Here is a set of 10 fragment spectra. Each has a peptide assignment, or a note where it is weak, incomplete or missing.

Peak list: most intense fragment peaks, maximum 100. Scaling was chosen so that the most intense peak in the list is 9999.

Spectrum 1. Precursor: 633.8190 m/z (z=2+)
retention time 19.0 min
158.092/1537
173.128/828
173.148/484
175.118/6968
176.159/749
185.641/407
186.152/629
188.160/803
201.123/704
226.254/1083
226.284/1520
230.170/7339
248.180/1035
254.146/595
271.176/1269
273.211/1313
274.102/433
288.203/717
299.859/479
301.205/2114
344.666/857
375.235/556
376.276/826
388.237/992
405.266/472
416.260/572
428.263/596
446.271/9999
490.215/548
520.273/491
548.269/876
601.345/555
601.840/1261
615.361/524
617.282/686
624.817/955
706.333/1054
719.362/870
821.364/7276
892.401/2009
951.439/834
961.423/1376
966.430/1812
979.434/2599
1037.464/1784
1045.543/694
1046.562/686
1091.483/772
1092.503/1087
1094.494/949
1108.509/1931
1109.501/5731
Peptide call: [TMT6plex]-ASC[Carbamidomethyl]SADASIR (confidence 0.99)
Modified residues: a TMT 6/10/11-plex tag on the N-terminus and carbamidomethylation on C3 | Monoisotopic mass: 1265.6237 Da | Precursor mass error: -0.2 ppm | Cleavages seen: 8 of 9 | From protein: Glutamate-rich WD repeat-containing protein 1 (GRWD1, Q9BQ67) | Measured neutral mass: 1265.623 Da | Peptide ends: one end was not made by the enzyme
Marked peaks: 446.271 -> y(4), 230.170 -> cleaved tag, 821.364 -> b(6), 175.118 -> y(1), 979.434 -> b(8), 301.205 -> b(1), 892.401 -> b(7), 966.430 -> y(9), 158.092 -> y(1)-NH3, 961.423 -> b(8)-H2O, 273.211 -> a(1), 271.176 -> y(2)-NH3, 1092.503 -> b(9), 706.333 -> b(5), 388.237 -> b(2), 624.817 -> precursor-H2O^2, 548.269 -> b(3), 719.362 -> y(7), 951.439 -> a(8), 173.128 -> int(SI-CO), 288.203 -> y(2), 201.123 -> int(SI), 617.282 -> b(4)-H2O, 428.263 -> y(4)-H2O, 375.235 -> y(3), 520.273 -> a(3), 274.102 -> int(SAD)

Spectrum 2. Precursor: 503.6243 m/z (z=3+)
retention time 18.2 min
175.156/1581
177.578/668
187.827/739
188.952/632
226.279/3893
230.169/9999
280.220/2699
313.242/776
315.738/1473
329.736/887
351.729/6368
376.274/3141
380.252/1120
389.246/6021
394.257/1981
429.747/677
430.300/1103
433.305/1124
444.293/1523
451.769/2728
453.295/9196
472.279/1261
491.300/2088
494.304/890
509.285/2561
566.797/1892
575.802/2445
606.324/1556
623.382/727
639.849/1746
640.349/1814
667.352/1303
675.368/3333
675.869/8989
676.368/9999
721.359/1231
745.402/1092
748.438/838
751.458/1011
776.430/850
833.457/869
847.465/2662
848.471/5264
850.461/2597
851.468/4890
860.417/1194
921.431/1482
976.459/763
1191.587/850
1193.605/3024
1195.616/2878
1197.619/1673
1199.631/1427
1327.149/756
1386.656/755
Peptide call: [TMT6plex]-K[TMT6plex]AEDDDK[TMT6plex] isolated at M+1 (confidence 0.90)
Modified residues: a TMT 6/10/11-plex tag on the N-terminus, a TMT 6/10/11-plex tag on K1 and a TMT 6/10/11-plex tag on K7 | Monoisotopic mass: 1506.8498 Da | Cleavages seen: 6 of 6 | From protein: RNA polymerase-associated protein LEO1 (LEO1, Q8WVC0) | Measured neutral mass: 1507.851 Da (M+1 peak)
Marked peaks: 230.169 -> cleaved tag, 376.274 -> y(1), 451.769 -> b(4)^2, 509.285 -> b(5)^2, 491.300 -> y(2), 394.257 -> b(3)^2, 566.797 -> b(6)^2, 606.324 -> y(3), 921.431 -> y(6), 721.359 -> y(4), 329.736 -> b(2)^2

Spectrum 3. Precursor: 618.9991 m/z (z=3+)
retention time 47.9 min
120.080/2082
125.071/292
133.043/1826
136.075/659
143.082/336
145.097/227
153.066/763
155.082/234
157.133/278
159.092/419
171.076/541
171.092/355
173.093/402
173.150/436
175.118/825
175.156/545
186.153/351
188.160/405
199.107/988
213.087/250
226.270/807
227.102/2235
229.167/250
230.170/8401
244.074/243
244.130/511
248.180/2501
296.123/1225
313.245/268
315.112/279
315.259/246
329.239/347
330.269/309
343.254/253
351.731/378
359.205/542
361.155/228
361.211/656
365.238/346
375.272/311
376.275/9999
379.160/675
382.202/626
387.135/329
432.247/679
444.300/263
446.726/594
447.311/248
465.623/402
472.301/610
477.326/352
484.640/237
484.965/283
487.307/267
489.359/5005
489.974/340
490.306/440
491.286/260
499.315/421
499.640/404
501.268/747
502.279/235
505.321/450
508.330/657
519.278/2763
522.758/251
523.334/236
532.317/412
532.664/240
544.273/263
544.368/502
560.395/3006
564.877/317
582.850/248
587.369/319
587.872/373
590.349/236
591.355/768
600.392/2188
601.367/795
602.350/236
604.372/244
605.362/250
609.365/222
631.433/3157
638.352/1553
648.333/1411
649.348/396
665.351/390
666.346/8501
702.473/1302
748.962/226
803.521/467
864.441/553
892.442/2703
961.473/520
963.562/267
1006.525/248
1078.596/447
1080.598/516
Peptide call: [TMT6plex]-MASFPEC[Carbamidomethyl]TAAAIK[TMT6plex] (confidence 0.99)
Modified residues: a TMT 6/10/11-plex tag on the N-terminus, carbamidomethylation on C7 and a TMT 6/10/11-plex tag on K13 | Monoisotopic mass: 1853.9785 Da | Precursor mass error: -1.6 ppm | Cleavages seen: 11 of 12 | From protein: Ribosome-recycling factor, mitochondrial (MRRF, Q96E11) | Measured neutral mass: 1853.975 Da | Peptide ends: one end was not made by the enzyme
Marked peaks: 376.275 -> y(1), 666.346 -> b(4), 230.170 -> cleaved tag, 489.359 -> y(2), 631.433 -> y(4), 560.395 -> y(3), 519.278 -> b(3), 892.442 -> b(6), 227.102 -> int(PE), 120.080 -> immonium F, 133.043 -> immonium C(cam), 638.352 -> a(4), 648.333 -> b(4)-H2O, 702.473 -> y(5), 199.107 -> int(PE-CO), 501.268 -> b(3)-H2O, 432.247 -> b(2), 361.211 -> b(1), 864.441 -> a(6), 244.130 -> int(TAA), 803.521 -> y(6), 173.093 -> int(TA), 143.082 -> int(AA), 387.135 -> int(PEC[Carbamidomethyl]), 491.286 -> a(3), 155.082 -> int(TA-H2O), 145.097 -> int(TA-CO)

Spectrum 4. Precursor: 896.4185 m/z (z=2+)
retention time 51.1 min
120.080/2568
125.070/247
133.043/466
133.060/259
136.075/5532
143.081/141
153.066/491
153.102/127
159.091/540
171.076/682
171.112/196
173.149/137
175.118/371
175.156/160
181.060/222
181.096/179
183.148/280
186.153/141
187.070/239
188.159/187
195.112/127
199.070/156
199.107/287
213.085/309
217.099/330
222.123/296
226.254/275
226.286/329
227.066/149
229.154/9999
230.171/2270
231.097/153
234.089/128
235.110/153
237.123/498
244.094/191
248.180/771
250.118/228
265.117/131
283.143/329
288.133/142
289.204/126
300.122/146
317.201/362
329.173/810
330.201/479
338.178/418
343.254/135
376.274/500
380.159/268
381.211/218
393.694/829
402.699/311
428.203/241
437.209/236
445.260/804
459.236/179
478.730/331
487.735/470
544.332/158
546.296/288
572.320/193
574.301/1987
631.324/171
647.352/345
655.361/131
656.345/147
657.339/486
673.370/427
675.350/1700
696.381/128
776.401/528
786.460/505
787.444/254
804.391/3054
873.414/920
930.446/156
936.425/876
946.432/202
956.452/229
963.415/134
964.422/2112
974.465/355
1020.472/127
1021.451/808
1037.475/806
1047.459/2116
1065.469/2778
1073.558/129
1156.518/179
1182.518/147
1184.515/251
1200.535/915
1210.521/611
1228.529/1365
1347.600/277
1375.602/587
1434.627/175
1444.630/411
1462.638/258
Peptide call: [TMT6plex]-SQETEC[Carbamidomethyl]TYFSTPL (confidence 0.99)
Modified residues: a TMT 6/10/11-plex tag on the N-terminus and carbamidomethylation on C6 | Monoisotopic mass: 1790.8236 Da | Precursor mass error: -0.6 ppm | Cleavages seen: 11 of 12 | From protein: Malate dehydrogenase, mitochondrial (MDH2, P40926) | Measured neutral mass: 1790.822 Da | Peptide ends: one end was not made by the enzyme
Marked peaks: 229.154 -> y(2), 136.075 -> immonium Y, 804.391 -> b(5), 1065.469 -> b(7), 120.080 -> immonium F, 230.171 -> cleaved tag, 1047.459 -> b(7)-H2O, 964.422 -> b(6), 574.301 -> b(3), 675.350 -> b(4), 1228.529 -> b(8), 1200.535 -> a(8), 936.425 -> a(6), 1037.475 -> a(7), 445.260 -> b(2), 1210.521 -> b(8)-H2O, 1375.602 -> b(9), 776.401 -> a(5), 237.123 -> int(TY-CO), 657.339 -> b(4)-H2O, 330.201 -> y(3), 133.043 -> immonium C(cam), 1444.630 -> b(10)-H2O, 317.201 -> b(1), 647.352 -> a(4), 213.085 -> int(ET-H2O), 546.296 -> y(5)-H2O, 199.107 -> int(TP), 1347.600 -> a(9), 1462.638 -> b(10), 171.112 -> int(TP-CO), 181.096 -> int(TP-H2O), 231.097 -> int(ET), 265.117 -> int(TY), 289.204 -> a(1)

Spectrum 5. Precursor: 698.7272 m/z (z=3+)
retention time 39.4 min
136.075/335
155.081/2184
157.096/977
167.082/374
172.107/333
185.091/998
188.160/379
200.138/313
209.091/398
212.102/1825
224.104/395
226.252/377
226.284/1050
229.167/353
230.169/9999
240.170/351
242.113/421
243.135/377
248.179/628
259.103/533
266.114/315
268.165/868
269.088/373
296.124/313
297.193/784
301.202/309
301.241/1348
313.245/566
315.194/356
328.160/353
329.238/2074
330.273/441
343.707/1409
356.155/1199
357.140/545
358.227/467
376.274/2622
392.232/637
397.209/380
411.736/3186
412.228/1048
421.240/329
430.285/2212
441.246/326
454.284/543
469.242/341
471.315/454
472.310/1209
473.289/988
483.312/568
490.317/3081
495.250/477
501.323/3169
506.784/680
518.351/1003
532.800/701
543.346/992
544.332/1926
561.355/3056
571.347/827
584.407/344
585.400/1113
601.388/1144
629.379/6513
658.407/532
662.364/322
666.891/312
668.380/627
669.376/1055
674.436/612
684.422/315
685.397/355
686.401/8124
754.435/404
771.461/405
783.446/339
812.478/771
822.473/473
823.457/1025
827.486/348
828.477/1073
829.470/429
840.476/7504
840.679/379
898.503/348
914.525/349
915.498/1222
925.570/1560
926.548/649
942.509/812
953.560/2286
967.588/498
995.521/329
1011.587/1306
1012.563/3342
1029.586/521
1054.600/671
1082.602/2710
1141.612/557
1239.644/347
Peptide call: [TMT6plex]-VTAQGPGLEPSGN[Ammonia-loss]IANK[TMT6plex] (confidence 0.75); alternatively something unlisted (confidence 0.25)
Measured neutral mass: 2093.160 Da
Marked peaks: 230.169 -> cleaved tag, 686.401 -> b(5), 840.476 -> b(7), 629.379 -> b(4), 1012.563 -> y(8), 501.323 -> b(3), 490.317 -> y(2), 561.355 -> y(3), 1082.602 -> b(9), 376.274 -> y(1), 953.560 -> b(8), 430.285 -> b(2), 155.081 -> int(GP), 329.238 -> b(1), 544.332 -> y(3)-NH3, 212.102 -> int(GPG), 925.570 -> a(8), 301.241 -> a(1), 915.498 -> y(7), 472.310 -> y(2)-H2O, 601.388 -> a(4), 828.477 -> y(6), 669.376 -> b(5)-NH3, 823.457 -> b(7)-NH3, 185.091 -> int(PS), 543.346 -> y(3)-H2O, 473.289 -> y(2)-NH3, 157.096 -> int(PS-CO), 268.165 -> int(PGL), 812.478 -> a(7), 506.784 -> y(8)^2, 1054.600 -> a(9), 674.436 -> y(4), 483.312 -> b(3)-H2O, 1141.612 -> y(9), 658.407 -> a(5), 822.473 -> b(7)-H2O, 242.113 -> int(PSG), 771.461 -> y(5), 754.435 -> y(5)-NH3, 224.104 -> int(PSG-H2O), 397.209 -> int(PGLE), 243.135 -> int(LE), 167.082 -> int(PS-H2O), 783.446 -> b(6)

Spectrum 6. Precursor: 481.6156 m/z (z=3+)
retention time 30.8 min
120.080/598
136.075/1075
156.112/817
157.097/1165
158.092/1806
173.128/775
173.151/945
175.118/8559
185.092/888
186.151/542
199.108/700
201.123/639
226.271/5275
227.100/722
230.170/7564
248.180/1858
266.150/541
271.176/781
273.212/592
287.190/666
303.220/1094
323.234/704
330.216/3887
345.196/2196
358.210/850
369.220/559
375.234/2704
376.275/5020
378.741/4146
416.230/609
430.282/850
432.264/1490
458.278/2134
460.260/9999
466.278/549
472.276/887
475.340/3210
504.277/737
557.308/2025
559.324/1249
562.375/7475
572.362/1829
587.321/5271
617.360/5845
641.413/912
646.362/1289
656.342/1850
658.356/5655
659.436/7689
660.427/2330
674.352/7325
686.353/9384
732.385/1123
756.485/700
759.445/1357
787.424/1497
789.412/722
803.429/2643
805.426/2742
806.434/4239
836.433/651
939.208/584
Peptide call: [TMT6plex]-TEPEPPSVK[TMT6plex] isolated at M+1 (confidence 0.99)
Modified residues: a TMT 6/10/11-plex tag on the N-terminus and a TMT 6/10/11-plex tag on K9 | Monoisotopic mass: 1440.8230 Da | Cleavages seen: 7 of 8 | From protein: DNA polymerase delta subunit 3 (POLD3, Q15054) | Measured neutral mass: 1441.825 Da (M+1 peak)
Marked peaks: 460.260 -> b(2), 686.353 -> b(4), 659.436 -> y(4), 230.170 -> cleaved tag, 562.375 -> y(3), 658.356 -> a(4), 376.275 -> y(1), 378.741 -> y(5)^2, 330.216 -> y(4)^2, 475.340 -> y(2), 557.308 -> b(3), 432.264 -> a(2), 303.220 -> a(1), 641.413 -> y(4)-H2O, 756.485 -> y(5)

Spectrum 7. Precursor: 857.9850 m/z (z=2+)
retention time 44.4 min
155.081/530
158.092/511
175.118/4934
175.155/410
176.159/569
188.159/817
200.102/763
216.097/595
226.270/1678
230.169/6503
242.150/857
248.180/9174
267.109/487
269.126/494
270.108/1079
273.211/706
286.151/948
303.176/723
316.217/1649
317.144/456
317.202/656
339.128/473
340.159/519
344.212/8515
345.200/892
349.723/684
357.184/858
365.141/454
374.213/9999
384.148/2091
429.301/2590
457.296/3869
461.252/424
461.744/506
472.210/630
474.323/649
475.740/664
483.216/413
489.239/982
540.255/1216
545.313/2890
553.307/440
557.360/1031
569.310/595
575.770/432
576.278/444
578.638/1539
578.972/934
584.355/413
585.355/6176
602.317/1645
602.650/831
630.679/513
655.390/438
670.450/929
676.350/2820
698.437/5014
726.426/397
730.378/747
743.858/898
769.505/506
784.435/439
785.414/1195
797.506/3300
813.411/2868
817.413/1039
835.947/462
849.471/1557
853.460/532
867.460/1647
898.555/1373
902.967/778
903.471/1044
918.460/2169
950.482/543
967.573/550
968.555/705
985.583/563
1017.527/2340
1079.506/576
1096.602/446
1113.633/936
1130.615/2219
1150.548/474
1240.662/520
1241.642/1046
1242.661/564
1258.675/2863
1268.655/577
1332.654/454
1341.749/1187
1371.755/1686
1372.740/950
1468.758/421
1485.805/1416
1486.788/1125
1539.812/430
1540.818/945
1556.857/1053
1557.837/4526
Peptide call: [TMT6plex]-NIQLVTSQIDAQR (confidence 0.99)
Modified residues: a TMT 6/10/11-plex tag on the N-terminus | Monoisotopic mass: 1713.9576 Da | Precursor mass error: -1.3 ppm | Cleavages seen: 12 of 12 | From protein: THO complex subunit 4 (ALYREF, Q86V81) | Measured neutral mass: 1713.955 Da | Peptide ends: one end was not made by the enzyme
Marked peaks: 374.213 -> y(3), 344.212 -> b(1), 230.169 -> cleaved tag, 585.355 -> b(3), 698.437 -> b(4), 175.118 -> y(1), 457.296 -> b(2), 797.506 -> b(5), 1258.675 -> y(11), 429.301 -> a(2), 1017.527 -> y(9), 1130.615 -> y(10), 918.460 -> y(8), 1371.755 -> y(12), 316.217 -> a(1), 849.471 -> precursor-NH3^2, 898.555 -> b(6), 1341.749 -> b(10), 1241.642 -> y(11)-NH3, 817.413 -> y(7), 557.360 -> a(3), 489.239 -> y(4), 286.151 -> y(2)-NH3, 1113.633 -> b(8), 357.184 -> y(3)-NH3, 242.150 -> int(IQ), 200.102 -> int(AQ), 730.378 -> y(6), 303.176 -> y(2), 968.555 -> b(7)-NH3, 472.210 -> y(4)-NH3, 216.097 -> int(SQ), 985.583 -> b(7), 967.573 -> b(7)-H2O, 1240.662 -> y(11)-H2O, 158.092 -> y(1)-NH3, 769.505 -> a(5), 317.144 -> int(TSQ)

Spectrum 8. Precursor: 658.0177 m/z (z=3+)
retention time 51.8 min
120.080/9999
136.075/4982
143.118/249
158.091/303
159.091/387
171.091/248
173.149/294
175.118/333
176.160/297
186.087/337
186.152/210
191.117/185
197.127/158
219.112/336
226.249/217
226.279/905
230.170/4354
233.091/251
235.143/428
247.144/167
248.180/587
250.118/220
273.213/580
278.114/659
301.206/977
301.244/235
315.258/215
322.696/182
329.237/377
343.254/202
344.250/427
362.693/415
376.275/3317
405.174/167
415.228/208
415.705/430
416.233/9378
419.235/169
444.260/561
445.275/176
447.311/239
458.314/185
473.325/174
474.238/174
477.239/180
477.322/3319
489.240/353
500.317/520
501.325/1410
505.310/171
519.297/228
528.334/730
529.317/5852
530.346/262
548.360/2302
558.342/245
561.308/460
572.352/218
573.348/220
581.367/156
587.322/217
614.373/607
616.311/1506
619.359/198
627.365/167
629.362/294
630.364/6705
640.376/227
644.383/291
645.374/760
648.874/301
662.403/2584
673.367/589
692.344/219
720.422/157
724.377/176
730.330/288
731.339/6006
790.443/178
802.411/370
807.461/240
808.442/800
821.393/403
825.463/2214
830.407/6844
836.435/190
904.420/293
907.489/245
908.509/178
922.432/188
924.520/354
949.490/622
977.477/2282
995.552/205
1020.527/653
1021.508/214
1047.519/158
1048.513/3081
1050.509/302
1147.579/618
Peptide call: [TMT6plex]-VDGN[Deamidated]DVFAVYNATK[TMT6plex] (confidence 0.98)
Modified residues: a TMT 6/10/11-plex tag on the N-terminus, deamidation on N4 and a TMT 6/10/11-plex tag on K14 | Monoisotopic mass: 1971.0355 Da | Precursor mass error: -2.1 ppm | Cleavages seen: 12 of 13 | From protein: 2-oxoisovalerate dehydrogenase subunit alpha, mitochondrial (BCKDHA, P12694) | Measured neutral mass: 1971.031 Da
Marked peaks: 120.080 -> immonium F, 830.407 -> b(6), 731.339 -> b(5), 136.075 -> immonium Y, 230.170 -> cleaved tag, 477.322 -> y(2), 376.275 -> y(1), 1048.513 -> b(8), 662.403 -> y(4), 548.360 -> y(3), 977.477 -> b(7), 825.463 -> y(5), 616.311 -> b(4), 808.442 -> y(5)-NH3, 645.374 -> y(4)-NH3, 278.114 -> int(YN), 1147.579 -> b(9), 444.260 -> b(2), 329.237 -> b(1), 802.411 -> a(6), 186.087 -> int(NA), 219.112 -> int(FA), 158.091 -> int(NA-CO), 530.346 -> y(3)-H2O, 807.461 -> y(5)-H2O, 301.244 -> a(1), 250.118 -> int(YN-CO), 191.117 -> int(FA-CO), 322.696 -> y(4)-H2O^2, 247.144 -> int(VF)

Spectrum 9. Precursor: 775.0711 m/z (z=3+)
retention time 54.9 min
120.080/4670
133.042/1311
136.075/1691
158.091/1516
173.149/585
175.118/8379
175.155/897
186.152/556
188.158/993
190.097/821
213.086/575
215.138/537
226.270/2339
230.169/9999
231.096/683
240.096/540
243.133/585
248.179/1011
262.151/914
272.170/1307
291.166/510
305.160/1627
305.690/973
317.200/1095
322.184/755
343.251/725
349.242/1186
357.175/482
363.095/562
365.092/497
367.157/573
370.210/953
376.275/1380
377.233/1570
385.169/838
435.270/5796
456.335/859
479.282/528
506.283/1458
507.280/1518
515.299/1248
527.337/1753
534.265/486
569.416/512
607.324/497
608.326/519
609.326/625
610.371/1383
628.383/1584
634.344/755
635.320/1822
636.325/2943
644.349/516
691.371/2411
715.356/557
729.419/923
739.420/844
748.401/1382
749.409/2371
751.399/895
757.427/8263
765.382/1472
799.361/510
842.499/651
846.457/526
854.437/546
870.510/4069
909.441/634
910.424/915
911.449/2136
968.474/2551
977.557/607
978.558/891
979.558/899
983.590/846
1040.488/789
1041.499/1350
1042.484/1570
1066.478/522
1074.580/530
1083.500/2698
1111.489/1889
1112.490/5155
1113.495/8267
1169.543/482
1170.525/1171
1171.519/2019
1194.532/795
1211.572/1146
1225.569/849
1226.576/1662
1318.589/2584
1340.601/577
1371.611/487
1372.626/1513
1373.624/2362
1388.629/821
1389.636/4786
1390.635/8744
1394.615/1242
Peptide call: [TMT6plex]-SPITELLEQN[Deamidated]GGYGSATLSR (confidence 0.99)
Modified residues: a TMT 6/10/11-plex tag on the N-terminus and deamidation on N10 | Monoisotopic mass: 2322.1906 Da | Precursor mass error: +0.4 ppm | Cleavages seen: 15 of 19 | From protein: Cyclin-G-associated kinase (GAK, O14976) | Measured neutral mass: 2322.191 Da
Marked peaks: 230.169 -> cleaved tag, 175.118 -> y(1), 757.427 -> b(5), 870.510 -> b(6), 1083.500 -> y(11), 968.474 -> y(10), 691.371 -> y(7), 911.449 -> y(9), 527.337 -> b(3), 136.075 -> immonium Y, 628.383 -> b(4), 158.091 -> y(1)-NH3, 610.371 -> b(4)-H2O, 1211.572 -> y(12), 317.200 -> b(1), 262.151 -> y(2), 983.590 -> b(7), 739.420 -> b(5)-H2O, 1194.532 -> y(12)-NH3, 634.344 -> y(6), 1340.601 -> y(13), 854.437 -> y(8), 1066.478 -> y(11)-NH3

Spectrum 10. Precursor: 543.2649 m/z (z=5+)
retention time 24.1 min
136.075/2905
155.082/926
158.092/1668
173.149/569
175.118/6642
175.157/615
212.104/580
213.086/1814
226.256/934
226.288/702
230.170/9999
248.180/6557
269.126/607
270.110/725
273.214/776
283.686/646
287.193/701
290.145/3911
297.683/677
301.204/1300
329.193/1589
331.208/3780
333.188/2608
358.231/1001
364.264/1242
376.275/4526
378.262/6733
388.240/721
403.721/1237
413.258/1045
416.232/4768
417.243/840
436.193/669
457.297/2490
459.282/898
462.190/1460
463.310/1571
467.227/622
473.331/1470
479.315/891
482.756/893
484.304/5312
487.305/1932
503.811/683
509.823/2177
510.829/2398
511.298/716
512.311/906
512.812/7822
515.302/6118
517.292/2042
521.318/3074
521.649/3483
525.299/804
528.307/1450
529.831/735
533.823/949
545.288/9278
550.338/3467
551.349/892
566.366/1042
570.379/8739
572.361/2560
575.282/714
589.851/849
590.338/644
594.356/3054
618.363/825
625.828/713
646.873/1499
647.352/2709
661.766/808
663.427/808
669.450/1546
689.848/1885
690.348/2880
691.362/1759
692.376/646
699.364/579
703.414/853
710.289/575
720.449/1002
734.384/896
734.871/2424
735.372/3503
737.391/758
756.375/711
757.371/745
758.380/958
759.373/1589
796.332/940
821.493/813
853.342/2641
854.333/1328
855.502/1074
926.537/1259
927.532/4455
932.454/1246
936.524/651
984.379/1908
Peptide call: [TMT6plex]-APK[TMT6plex]PDGPGGGPGGSHMGGNYGDDR isolated at M+1 (confidence 0.99)
Modified residues: a TMT 6/10/11-plex tag on the N-terminus and a TMT 6/10/11-plex tag on K3 | Monoisotopic mass: 2710.2924 Da | Cleavages seen: 14 of 23 | From protein: RNA-binding protein FUS (FUS, P35637) | Measured neutral mass: 2711.288 Da (M+1 peak)
Marked peaks: 230.170 -> cleaved tag, 512.812 -> b(6)^2, 378.262 -> b(3)^2, 175.118 -> y(1), 484.304 -> b(5)^2, 290.145 -> y(2), 136.075 -> immonium Y, 853.342 -> y(8), 984.379 -> y(9), 158.092 -> y(1)-NH3, 646.873 -> b(10)^2, 462.190 -> y(4), 301.204 -> b(1), 796.332 -> y(7), 589.851 -> b(8)^2, 618.363 -> b(9)^2, 661.766 -> y(13)^2, 273.214 -> a(1), 270.110 -> int(PDG), 503.811 -> b(6)-H2O^2, 436.193 -> int(PGGSH), 269.126 -> int(GPGG), 212.104 -> int(GPG), 710.289 -> y(14)^2

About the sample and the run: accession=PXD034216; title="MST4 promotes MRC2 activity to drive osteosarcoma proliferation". Taxon: Homo sapiens. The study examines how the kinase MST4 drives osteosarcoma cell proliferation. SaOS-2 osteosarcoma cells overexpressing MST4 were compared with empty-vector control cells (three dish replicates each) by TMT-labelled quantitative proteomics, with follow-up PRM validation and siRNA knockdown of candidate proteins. Recorded for this sample: strain: SaOS-2; material: osteosarcoma cells; tmt mix: MST4 overexpression and empty vector control, three replicates each. Enzyme used for proteolysis: trypsin. Note that the data were acquired on Orbitrap Fusion with HCD fragmentation.